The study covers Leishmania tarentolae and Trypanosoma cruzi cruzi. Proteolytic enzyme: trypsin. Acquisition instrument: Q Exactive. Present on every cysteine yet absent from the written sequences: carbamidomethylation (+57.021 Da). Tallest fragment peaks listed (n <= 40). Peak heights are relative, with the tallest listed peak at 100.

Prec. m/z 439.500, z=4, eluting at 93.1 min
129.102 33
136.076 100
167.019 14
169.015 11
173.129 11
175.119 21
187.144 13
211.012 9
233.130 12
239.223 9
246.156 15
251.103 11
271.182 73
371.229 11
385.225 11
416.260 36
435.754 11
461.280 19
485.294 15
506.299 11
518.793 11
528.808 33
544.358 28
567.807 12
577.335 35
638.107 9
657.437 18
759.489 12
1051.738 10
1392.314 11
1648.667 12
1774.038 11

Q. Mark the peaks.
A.
y1: 175.119
y2: 246.156
y4: 416.260
y5: 544.358
y6: 657.437
y8(2+): 461.280
y9(2+): 518.793
b4: 506.299
y7-NH3(2+): 371.229
immonium Y: 136.076

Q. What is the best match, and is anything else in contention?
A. YKITVNDYTIKAVAR [very high]

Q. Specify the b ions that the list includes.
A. b4.

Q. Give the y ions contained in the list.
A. y1, y2, y4, y5, y6, y8 and y9.

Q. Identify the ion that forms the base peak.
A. For m/z 136.076, the assignment is immonium Y: the immonium ion of tyrosine.

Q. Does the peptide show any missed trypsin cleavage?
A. 2, C-terminal to K2 and K11.